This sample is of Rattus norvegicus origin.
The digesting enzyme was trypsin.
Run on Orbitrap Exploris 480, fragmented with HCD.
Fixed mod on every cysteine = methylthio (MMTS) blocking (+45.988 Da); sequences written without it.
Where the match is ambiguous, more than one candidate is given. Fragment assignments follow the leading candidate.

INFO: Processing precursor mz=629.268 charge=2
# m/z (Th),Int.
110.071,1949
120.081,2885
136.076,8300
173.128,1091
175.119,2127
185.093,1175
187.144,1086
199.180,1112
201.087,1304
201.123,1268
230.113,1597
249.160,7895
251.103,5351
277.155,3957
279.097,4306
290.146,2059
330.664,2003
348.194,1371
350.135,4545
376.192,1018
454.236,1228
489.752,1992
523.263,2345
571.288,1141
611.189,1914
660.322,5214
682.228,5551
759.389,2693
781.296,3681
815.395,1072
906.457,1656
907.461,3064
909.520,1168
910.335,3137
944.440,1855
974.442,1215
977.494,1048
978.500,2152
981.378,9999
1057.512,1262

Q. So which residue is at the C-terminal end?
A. Arginine, written R.

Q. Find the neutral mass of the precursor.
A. A neutral mass of 1256.521 Da follows from (m/z − 1.00728) × 2.

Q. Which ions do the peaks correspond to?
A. 136.076 -> imm(Y); 175.119 -> y1; 201.087 -> int. AE; 249.160 -> a2; 277.155 -> b2; 290.146 -> y2; 348.194 -> b3; 611.189 -> y5; 682.228 -> y6; 781.296 -> y7; 910.335 -> y8; 981.378 -> y9

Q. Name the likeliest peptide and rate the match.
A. YLAEVACGDDR
Reliability: 0.99
Competing matches: none close
Probably mixed in: DYAFVHFSNR, 2+, precursor 628.30. Ions: 279.097 -> b2; 350.135 -> b3; 376.192 -> y3; 523.263 -> y4; 660.322 -> y5; 759.389 -> y6; 906.457 -> y7; 977.494 -> y8